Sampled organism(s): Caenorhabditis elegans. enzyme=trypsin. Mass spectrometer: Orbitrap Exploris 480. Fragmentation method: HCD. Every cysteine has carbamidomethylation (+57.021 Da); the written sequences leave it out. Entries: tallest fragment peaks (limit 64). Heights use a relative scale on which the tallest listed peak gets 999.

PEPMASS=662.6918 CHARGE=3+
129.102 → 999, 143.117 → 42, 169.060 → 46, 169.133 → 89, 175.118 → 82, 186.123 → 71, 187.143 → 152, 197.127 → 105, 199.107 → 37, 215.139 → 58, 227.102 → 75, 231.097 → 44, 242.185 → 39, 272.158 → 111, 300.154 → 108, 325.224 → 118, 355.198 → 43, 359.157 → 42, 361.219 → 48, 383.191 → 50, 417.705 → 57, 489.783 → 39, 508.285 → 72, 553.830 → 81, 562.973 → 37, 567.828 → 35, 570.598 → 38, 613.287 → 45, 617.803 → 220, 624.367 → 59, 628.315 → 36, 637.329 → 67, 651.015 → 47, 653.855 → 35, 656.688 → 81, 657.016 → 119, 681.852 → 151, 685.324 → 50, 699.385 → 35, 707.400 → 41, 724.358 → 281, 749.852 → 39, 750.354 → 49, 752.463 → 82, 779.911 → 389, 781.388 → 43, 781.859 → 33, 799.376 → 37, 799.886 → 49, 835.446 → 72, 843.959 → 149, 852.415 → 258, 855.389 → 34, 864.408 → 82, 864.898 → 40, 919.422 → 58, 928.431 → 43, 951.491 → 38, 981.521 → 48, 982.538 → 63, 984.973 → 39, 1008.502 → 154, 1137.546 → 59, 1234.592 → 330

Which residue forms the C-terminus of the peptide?
It is arginine (R).

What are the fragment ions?
* 175.118 = y1+
* 361.219 = y3+
* 508.285 = y4+
* 637.329 = y5+
* 724.358 = y6+
* 852.415 = y7+
* 951.491 = y8+
* 1008.502 = y9+
* 1137.546 = y10+
* 1234.592 = y11+
* 617.803 = y11++
* 681.852 = y12++
* 779.911 = y14++
* 843.959 = y15++
* 562.973 = y15+++
* 300.154 = b3+
* 624.367 = b6+
* 752.463 = b7+
* 489.783 = b9++
* 567.828 = b11++
* 417.705 = y7-H2O++
* 835.446 = y15-NH3++
* 169.060 = b2-H2O+
* 272.158 = a3+
* 656.688 = precursor-H2O+++
* 657.016 = precursor-NH3+++
* 169.133 = int(PV-CO)
* 197.127 = int(PV)
* 199.107 = int(PE-CO)
* 227.102 = int(PE)
* 242.185 = int(LK)
* 325.224 = int(KPV)
* 355.198 = int(KPE)
* 383.191 = int(PEGV)

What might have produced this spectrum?
[Acetyl]-SGLKPVKPEGVQSEFSVR, 0.99